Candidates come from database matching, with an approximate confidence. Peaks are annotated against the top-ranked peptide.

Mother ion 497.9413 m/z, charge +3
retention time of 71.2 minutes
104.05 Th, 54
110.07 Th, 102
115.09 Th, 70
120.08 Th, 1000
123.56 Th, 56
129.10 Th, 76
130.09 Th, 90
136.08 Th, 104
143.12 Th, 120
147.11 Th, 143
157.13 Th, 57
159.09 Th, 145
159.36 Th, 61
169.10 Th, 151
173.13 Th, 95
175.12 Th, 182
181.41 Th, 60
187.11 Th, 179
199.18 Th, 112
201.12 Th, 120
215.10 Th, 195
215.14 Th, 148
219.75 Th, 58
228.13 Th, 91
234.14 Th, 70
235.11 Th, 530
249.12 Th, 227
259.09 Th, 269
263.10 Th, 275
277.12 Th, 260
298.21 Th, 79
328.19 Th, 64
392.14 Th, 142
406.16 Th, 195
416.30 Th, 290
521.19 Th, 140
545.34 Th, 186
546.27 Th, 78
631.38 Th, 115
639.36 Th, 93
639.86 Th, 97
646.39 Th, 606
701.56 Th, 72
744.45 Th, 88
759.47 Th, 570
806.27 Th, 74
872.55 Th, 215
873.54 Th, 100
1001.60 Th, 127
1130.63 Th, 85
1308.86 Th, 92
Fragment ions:
mz,ion
147.11,y1
416.30,y3
545.34,y4
646.39,y5
759.47,y6
872.55,y7
1001.60,y8
1130.63,y9
639.36,y10²⁺
215.10,b2
129.10,y1-H2O
130.09,y1-NH3
187.11,a2
215.14,IT internal
235.11,DF-CO internal
249.12,FE-CO internal
259.09,EE internal
263.10,DF internal
277.12,FE internal
392.14,DFE internal
406.16,FEE internal
521.19,DFEE internal
120.08,immonium F
639.86,y10²⁺ iso1
Assignment: VDFEEIITELRK (confidence 0.99)
Modifications: none
Molecular formula: C67H110N16O22
Theoretical neutral mass: 1490.7981 Da
Error: +2.7 ppm
Cleavages seen: 9 of 11
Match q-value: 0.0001
Order not shown by the fragments: V1-D2, L10-R11

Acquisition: The digesting enzyme was trypsin. The fragmentation method was HCD.